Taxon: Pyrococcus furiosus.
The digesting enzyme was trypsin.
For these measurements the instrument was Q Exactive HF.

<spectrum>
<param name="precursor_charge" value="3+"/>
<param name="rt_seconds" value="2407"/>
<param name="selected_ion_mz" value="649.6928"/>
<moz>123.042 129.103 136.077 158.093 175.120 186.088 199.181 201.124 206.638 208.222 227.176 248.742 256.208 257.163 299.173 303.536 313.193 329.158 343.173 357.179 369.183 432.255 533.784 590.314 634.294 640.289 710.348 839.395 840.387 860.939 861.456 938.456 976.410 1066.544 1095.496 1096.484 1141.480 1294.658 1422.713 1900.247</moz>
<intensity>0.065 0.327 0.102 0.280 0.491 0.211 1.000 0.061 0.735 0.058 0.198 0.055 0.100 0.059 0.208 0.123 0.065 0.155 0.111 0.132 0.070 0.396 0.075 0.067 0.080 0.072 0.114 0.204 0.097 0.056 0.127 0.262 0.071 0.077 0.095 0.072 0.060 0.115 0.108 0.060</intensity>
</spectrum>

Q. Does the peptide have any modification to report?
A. Modifications to report: none.

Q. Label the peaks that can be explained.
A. 136.077 -> imm(Y), 158.093 -> y1-NH3, 175.120 -> y1, 186.088 -> internal NA, 199.181 -> a2, 201.124 -> internal TV, 227.176 -> b2, 257.163 -> y2-NH3, 299.173 -> internal INA, 357.179 -> internal LQD, 432.255 -> y4, 533.784 -> y9++, 590.314 -> y10++, 710.348 -> y6, 839.395 -> y7, 860.939 -> y15++, 938.456 -> y8, 1066.544 -> y9, 1294.658 -> y11, 1422.713 -> y12

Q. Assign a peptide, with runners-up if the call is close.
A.
1. LINALQDLKVEYDGTVR, probability 0.99

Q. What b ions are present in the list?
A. b2.

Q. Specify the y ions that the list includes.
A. y1, y4, y6, y7, y8, y9, y10, y11, y12 and y15.